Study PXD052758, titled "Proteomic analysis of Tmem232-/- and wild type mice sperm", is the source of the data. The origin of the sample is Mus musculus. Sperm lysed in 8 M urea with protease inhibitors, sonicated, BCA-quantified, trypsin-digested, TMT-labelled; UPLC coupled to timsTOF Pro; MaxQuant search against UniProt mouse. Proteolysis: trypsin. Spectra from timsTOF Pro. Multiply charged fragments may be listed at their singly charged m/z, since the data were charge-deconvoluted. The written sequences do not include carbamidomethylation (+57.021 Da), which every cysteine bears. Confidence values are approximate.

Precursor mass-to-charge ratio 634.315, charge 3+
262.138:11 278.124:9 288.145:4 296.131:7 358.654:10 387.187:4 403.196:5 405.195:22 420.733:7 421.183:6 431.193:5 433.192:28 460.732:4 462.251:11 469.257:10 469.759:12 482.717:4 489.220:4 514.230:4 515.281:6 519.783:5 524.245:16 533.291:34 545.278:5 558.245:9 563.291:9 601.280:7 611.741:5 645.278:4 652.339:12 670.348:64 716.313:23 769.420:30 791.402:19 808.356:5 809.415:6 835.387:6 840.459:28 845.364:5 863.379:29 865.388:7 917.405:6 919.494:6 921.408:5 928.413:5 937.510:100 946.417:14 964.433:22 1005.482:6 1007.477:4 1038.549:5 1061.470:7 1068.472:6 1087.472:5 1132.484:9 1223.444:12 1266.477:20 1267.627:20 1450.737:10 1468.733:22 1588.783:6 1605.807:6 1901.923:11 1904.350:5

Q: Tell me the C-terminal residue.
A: The residue is lysine (K).

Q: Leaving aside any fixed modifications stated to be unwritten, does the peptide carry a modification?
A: No, none to report.

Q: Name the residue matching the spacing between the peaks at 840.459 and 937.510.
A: The difference is 97.051, which corresponds to proline (P), residue mass 97.053.

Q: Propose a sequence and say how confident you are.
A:
#1 ASHHPADFTPAVHASLDK	confident

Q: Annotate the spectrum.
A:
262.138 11 y2
278.124 9 b3-H2O
288.145 4 none
296.131 7 b3
358.654 10 b7++
387.187 4 int(ASLD)
403.196 5 none
405.195 22 a4
420.733 7 y8++
421.183 6 int(HPAD)
431.193 5 int(PADF)
433.192 28 b4
460.732 4 none
462.251 11 y4
469.257 10 y9++
469.759 12 none
482.717 4 b9++
489.220 4 none
514.230 4 none
515.281 6 y5-H2O
519.783 5 y10++
524.245 16 none
533.291 34 y5
545.278 5 none
558.245 9 none
563.291 9 int(PAVHAS)
601.280 7 b6
611.741 5 none
645.278 4 none
652.339 12 y6-H2O
670.348 64 y6
716.313 23 b7
769.420 30 y7
791.402 19 none
808.356 5 none
809.415 6 none
835.387 6 none
840.459 28 y8
845.364 5 b8-H2O
863.379 29 b8
865.388 7 none
917.405 6 none
919.494 6 y9-H2O
921.408 5 none
928.413 5 none
937.510 100 y9
946.417 14 b9-H2O
964.433 22 b9
1005.482 6 none
1007.477 4 none
1038.549 5 y10
1061.470 7 b10
1068.472 6 none
1087.472 5 none
1132.484 9 none
1223.444 12 none
1266.477 20 none
1267.627 20 none
1450.737 10 y14-H2O
1468.733 22 y14
1588.783 6 y15-NH3
1605.807 6 y15
1901.923 11 none
1904.350 5 none

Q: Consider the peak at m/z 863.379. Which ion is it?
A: The ion b8 gives the peak at m/z 863.379; it corresponds to the first 8 residues (ASHHPADF), charge 1+.

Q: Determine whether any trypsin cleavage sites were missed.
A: No missed cleavages.